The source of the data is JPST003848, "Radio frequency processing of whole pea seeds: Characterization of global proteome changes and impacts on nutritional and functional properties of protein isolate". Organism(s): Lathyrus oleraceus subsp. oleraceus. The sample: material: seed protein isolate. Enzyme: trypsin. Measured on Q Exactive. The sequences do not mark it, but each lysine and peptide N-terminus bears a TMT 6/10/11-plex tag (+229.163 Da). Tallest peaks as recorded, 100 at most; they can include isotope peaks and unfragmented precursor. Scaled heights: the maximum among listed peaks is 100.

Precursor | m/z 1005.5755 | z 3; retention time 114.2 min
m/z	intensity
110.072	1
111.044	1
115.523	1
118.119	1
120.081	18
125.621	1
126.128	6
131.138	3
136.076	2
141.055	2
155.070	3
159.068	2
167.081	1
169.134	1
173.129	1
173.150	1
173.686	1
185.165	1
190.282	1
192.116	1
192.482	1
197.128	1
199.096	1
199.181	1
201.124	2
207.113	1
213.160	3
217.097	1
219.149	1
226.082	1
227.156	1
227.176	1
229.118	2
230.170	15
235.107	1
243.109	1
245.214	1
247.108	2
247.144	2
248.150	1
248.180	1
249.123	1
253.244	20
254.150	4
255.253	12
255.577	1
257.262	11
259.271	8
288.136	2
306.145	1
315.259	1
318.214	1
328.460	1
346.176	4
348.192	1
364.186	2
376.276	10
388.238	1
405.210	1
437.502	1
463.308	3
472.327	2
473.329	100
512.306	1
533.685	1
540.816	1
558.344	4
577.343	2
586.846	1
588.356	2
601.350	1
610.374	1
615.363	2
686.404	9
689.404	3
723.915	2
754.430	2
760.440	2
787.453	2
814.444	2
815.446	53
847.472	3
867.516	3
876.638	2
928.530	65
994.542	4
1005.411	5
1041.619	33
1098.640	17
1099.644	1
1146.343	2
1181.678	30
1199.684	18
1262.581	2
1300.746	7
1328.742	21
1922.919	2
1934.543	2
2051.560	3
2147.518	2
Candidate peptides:
1) GTGLGAEIIGTFVLVYTVFSATDPK (65%)
2) GSALGAEIIGTFVLVYTVFSATDPK (35%)
Measured neutral mass: 3013.705 Da
Fragment ions (top candidate): 120.081 is imm F | 126.128 is reporter | 131.138 is reporter | 136.076 is imm Y | 173.129 is internal TV-CO | 185.165 is internal VL-CO | 199.181 is internal II-CO | 201.124 is internal TV | 207.113 is internal FS-CO | 213.160 is internal VL | 217.097 is internal FS-H2O | 219.149 is internal FV-CO | 227.176 is internal II | 230.170 is whole tag | 235.107 is internal FS | 247.144 is internal FV | 248.150 is internal FV isotope | 249.123 is internal TF | 288.136 is internal GTF-H2O | 306.145 is internal GTF | 346.176 is internal VYT-H2O | 348.192 is internal TFV | 364.186 is internal VYT | 376.276 is y1 | 388.238 is b2 | 473.329 is y2 | 558.344 is b4 | 588.356 is y3 | 615.363 is b5 | 686.404 is b6 | 689.404 is y4 | 760.440 is y5 | 787.453 is a7 | 815.446 is b7 | 847.472 is y6 | 928.530 is b8 | 994.542 is y7 | 1041.619 is b9 | 1098.640 is b10 | 1099.644 is b10 isotope | 1181.678 is b11-H2O | 1199.684 is b11 | 1328.742 is b12-H2O